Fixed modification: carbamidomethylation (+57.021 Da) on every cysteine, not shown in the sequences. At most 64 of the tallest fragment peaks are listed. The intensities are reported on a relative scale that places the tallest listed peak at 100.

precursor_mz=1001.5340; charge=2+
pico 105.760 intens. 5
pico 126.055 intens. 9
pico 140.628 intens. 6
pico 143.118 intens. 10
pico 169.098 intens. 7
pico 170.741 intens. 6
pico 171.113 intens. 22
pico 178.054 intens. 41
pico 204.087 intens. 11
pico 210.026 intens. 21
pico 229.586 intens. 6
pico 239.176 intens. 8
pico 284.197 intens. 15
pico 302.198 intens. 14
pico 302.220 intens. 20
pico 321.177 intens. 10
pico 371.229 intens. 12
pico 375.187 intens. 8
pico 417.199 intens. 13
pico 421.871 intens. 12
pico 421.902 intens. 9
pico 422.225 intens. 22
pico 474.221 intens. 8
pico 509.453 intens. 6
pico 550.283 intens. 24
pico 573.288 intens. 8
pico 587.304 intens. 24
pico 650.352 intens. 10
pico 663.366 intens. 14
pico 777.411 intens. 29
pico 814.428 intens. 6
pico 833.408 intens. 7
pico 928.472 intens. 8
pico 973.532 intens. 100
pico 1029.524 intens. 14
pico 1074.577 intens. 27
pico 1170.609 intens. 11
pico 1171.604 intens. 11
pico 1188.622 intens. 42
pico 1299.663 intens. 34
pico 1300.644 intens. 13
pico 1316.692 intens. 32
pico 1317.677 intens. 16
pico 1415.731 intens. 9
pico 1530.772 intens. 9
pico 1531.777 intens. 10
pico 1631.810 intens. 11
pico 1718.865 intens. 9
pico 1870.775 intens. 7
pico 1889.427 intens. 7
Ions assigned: 321.177 is y3 +SSK, 422.225 is y4 +T, 550.283 is y5 +Q, 663.366 is y6 +L, 777.411 is y7 +N, 973.532 is y9 +PV, 1074.577 is y10 +T, 1188.622 is y11 +N, 1316.692 is y12 +Q, 1530.772 is y14 +DV, 1631.810 is y15 +T, 1718.865 is y16 +S, 171.113 is b2 +AV, 284.197 is b3 +L, 371.229 is b4 +S, 587.304 is b6 +TD, 814.428 is b8 +VQ, 928.472 is b9 +N, 1029.524 is b10 +T, 1170.609 is y11-H2O, 1171.604 is y11-NH3, 1299.663 is y12-NH3, 143.118 is a2, 417.199 is int. LSTD, 1531.777 is y14 M+1
Match: AVLSTDVQNTPVNLQTSSK - 90%
Modifications: none
Precursor mass error: +7.8 ppm
Matched intensity: 66%
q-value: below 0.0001
Observed mass: 2001.053 Da

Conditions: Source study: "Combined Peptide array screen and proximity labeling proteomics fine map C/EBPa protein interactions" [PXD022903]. The biological material was derived from Homo sapiens. The sample: strain: NB4; material: cells; extract: neutravidin pulldown of biotinylated proteins; method: BioID, label-free DDA, Q Exactive HF-X. Proteolysis: trypsin. Which fragmentation method? HCD.